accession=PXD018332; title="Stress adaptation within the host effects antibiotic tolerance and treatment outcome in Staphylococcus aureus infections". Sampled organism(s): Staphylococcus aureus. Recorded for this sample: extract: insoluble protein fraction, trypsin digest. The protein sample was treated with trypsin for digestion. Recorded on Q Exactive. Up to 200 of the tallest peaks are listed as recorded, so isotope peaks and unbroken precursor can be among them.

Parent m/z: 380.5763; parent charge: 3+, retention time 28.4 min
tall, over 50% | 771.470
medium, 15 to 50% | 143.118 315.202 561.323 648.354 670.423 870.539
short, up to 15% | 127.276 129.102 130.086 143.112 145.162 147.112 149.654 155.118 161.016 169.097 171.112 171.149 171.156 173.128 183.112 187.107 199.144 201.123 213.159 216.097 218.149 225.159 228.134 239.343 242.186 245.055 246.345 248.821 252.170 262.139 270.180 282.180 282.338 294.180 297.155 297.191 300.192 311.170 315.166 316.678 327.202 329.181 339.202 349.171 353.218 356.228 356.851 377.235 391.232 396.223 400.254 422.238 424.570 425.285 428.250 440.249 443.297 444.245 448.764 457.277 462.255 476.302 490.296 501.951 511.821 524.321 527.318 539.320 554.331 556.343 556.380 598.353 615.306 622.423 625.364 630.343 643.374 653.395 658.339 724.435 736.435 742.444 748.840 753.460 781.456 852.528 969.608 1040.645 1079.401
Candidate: VAVVTNLKPAK (99%)
Modifications: none
Formula: C52H94N14O14
Calculated mass: 1138.7074 Da
Precursor mass error: -0.3 ppm
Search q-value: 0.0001
From protein: Methionine--tRNA ligase (metG, P67578)
Protein positions: 612-622
Taxon: Staphylococcus aureus
Precursor neutral mass: 1138.707 Da
Order not shown by the fragments: none
Peak annotations: y1-H2O (129.102), y1-NH3 (130.086), a2 (143.118), y1 (147.112), int PA (169.097), b2 (171.112), int VV-CO (171.149), int VV (199.144), y2-NH3 (201.123), int TN (216.097), y2 (218.149), int NL (228.134), a3 (242.186), b3-H2O (252.170), b3 (270.180), int VVT-H2O (282.180), int VTN-H2O (297.155), y3-H2O (297.191), int VVT (300.192), int TNL-H2O (311.170), int VTN (315.166), y3 (315.202), y6-NH3++ (327.202), int TNL (329.181), int NLK (356.228), y7-H2O++ (377.235), y4-H2O (425.285), int VTNL (428.250), y4 (443.297), int TNLK (457.277), y9-H2O++ (476.302), y10-H2O++ (511.821), y5 (556.380), y6-NH3 (653.395), y6 (670.423), y7-H2O (753.460), y7 (771.470), y8-H2O (852.528), y8 (870.539), y9 (969.608), y10 (1040.645)